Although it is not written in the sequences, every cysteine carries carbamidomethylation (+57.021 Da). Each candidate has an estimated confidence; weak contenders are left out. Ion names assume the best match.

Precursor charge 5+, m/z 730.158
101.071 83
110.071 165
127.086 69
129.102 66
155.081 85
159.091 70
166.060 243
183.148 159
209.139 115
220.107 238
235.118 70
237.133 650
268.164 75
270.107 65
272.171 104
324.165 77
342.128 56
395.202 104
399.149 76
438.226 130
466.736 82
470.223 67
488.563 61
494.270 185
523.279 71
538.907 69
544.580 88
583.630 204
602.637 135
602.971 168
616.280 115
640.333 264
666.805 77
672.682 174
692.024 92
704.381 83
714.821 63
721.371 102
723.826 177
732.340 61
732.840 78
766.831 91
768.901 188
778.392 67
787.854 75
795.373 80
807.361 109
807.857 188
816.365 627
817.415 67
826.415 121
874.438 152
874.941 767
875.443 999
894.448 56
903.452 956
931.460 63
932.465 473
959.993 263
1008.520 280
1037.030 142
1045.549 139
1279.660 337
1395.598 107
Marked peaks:
| m/z | ion |
|---|---|
| 101.071 | immonium Q |
| 110.071 | immonium H |
| 127.086 | GP-CO internal |
| 155.081 | GP internal |
| 159.091 | immonium W |
| 209.139 | a2 |
| 235.118 | PH internal |
| 237.133 | b2 |
| 268.164 | GPL internal |
| 270.107 | GPD internal |
| 272.171 | y2 |
| 324.165 | b3 |
| 342.128 | PDE internal |
| 395.202 | b4 |
| 399.149 | GPDE internal |
| 438.226 | y8++ |
| 466.736 | y9++ |
| 470.223 | PDEK internal |
| 494.270 | b5 |
| 523.279 | y10++ |
| 544.580 | b16+++ |
| 583.630 | y16+++ |
| 602.637 | y17+++ |
| 602.971 | y17+++ isotope |
| 616.280 | b12++ |
| 640.333 | y12++ |
| 666.805 | b13++ |
| 672.682 | y19+++ |
| 704.381 | y13++ |
| 714.821 | b14-H2O++ |
| 721.371 | y6 |
| 723.826 | b14++ |
| 768.901 | y14++ |
| 778.392 | y7 |
| 787.854 | b15++ |
| 795.373 | b7 |
| 807.361 | b16-H2O++ |
| 807.857 | b16-NH3++ |
| 816.365 | b16++ |
| 817.415 | y15-H2O++ |
| 826.415 | y15++ |
| 874.941 | y16++ |
| 875.443 | y8 |
| 894.448 | y26+++ |
| 903.452 | y17++ |
| 932.465 | y9 |
| 959.993 | y18++ |
| 1008.520 | y19++ |
| 1037.030 | y20++ |
| 1045.549 | y10 |
| 1279.660 | y12 |
Rank 1: VHSAVWN[Deamidated]GNHGATNQGPLGPDEKPHLGPGPSHQPR, probability 0.98
Chemical formula: C158H236N52O49; Intensity explained: 87%; Bonds covered: 24 of 34; Source protein: Chromatin remodeling regulator CECR2 (CECR2, Q9BXF3); Position in protein: 789-823; Neutral mass: 3645.754 Da

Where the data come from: The sample originates from Homo sapiens. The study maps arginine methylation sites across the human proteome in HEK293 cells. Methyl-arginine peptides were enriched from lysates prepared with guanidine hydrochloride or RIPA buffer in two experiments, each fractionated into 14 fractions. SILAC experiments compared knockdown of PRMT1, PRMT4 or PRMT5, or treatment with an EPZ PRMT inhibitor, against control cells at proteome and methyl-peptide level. Recorded for this sample: strain: HEK293; material: cells; method: SILAC labelling; fraction: 04. The proteins were cleaved with trypsin. The method of fragmentation was HCD.